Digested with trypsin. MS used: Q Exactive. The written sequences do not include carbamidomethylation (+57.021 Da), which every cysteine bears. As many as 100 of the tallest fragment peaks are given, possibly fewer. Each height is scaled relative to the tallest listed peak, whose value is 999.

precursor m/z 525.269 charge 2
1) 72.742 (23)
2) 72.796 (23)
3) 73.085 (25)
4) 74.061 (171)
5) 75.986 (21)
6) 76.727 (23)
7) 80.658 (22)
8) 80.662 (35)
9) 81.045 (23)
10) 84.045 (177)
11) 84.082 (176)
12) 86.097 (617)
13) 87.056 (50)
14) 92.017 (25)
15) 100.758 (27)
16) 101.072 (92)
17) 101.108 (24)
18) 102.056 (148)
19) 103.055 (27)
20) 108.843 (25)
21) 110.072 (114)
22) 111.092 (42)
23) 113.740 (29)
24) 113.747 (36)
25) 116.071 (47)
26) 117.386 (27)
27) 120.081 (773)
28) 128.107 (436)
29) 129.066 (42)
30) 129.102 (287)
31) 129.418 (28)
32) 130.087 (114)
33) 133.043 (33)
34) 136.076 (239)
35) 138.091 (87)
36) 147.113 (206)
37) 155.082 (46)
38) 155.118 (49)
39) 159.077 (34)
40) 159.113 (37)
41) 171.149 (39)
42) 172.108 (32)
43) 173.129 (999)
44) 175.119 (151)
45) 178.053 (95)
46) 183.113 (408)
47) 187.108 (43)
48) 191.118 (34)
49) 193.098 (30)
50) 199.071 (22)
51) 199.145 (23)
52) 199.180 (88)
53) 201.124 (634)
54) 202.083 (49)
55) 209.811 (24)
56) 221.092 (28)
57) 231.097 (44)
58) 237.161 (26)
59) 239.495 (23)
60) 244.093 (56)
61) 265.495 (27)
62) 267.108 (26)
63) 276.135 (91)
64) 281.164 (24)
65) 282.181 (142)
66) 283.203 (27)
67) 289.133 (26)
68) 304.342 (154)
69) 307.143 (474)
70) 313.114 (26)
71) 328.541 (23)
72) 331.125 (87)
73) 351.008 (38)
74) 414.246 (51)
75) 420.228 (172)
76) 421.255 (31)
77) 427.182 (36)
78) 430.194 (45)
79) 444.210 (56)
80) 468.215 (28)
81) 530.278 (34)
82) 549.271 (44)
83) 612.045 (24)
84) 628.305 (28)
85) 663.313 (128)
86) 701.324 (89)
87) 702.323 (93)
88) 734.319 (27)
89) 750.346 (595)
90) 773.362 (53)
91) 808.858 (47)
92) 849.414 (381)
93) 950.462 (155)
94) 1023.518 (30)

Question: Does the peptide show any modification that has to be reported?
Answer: No modification to report.

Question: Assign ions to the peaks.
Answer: [(147.113, "y1"), (307.143, "y2"), (420.228, "y3"), (549.271, "y4"), (663.313, "y5"), (750.346, "y6"), (849.414, "y7"), (950.462, "y8"), (201.124, "b2"), (129.102, "y1-H2O"), (130.087, "y1-NH3"), (289.133, "y2-H2O"), (183.113, "b2-H2O"), (282.181, "b3-H2O"), (173.129, "a2"), (159.113, "int VS-CO"), (187.108, "int VS"), (202.083, "int SN"), (244.093, "int NE"), (313.114, "int SNE-H2O"), (331.125, "int SNE"), (430.194, "int VSNE"), (444.210, "int SNEL"), (74.061, "immonium T"), (84.045, "immonium E-H2O"), (84.082, "immonium K-NH3"), (86.097, "immonium L/I"), (87.056, "immonium N"), (101.108, "immonium K"), (102.056, "immonium E"), (133.043, "immonium C(cam)")]

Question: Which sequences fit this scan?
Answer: VTVSNELCK
Posterior probability: 99%
Runners-up: none

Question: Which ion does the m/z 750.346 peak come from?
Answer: The ion observed at m/z 750.346 is y6. It represents the last 6 residues (SNELCK), charge 1+.

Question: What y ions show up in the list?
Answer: y1, y2, y3, y4, y5, y6, y7 and y8.

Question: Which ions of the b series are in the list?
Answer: b2.

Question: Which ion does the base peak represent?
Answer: It is a2 at m/z 173.129: the first 2 residues (VT), charge 1+, minus CO.